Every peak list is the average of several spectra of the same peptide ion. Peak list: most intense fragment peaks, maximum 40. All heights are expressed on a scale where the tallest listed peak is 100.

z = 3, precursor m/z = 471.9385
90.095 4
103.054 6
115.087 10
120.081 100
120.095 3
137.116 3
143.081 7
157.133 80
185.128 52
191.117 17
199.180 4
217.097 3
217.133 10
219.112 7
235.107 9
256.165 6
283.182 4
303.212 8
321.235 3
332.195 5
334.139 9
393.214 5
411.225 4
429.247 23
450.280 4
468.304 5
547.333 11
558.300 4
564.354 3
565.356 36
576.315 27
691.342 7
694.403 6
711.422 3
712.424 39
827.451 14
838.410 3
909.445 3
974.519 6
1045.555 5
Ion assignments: 321.24: y2, 468.30: y3, 565.36: y4, 283.18: y4^2, 712.42: y5, 827.45: y6, 974.52: y7, 1045.56: y8, 185.13: b2, 137.12: y1-H2O, 157.13: a2, 115.09: internal AA-CO, 143.08: internal AA, 191.12: internal AF-CO, 219.11: internal AF, 256.17: internal LAA, 334.14: internal AFD, 558.30: internal FPFR(+10.01), 120.08: immonium F
Possible sequences:
- ALLAAFDFPFR(+10.01)K(+8.01) (confidence 0.99)
PTMs: a heavy SILAC label on R11 and a heavy SILAC label on K12
Chemical formula: C57[13C]12H102N10[15N]6O15
Calculated monoisotopic mass: 1412.7935 Da
Intensity explained: 73%
Protein: Large ribosomal subunit protein uL5 (rplE, P62399)
Location: 168-179
Taxon: Escherichia coli

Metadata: The biological material was derived from Escherichia coli. Dissociation method: HCD.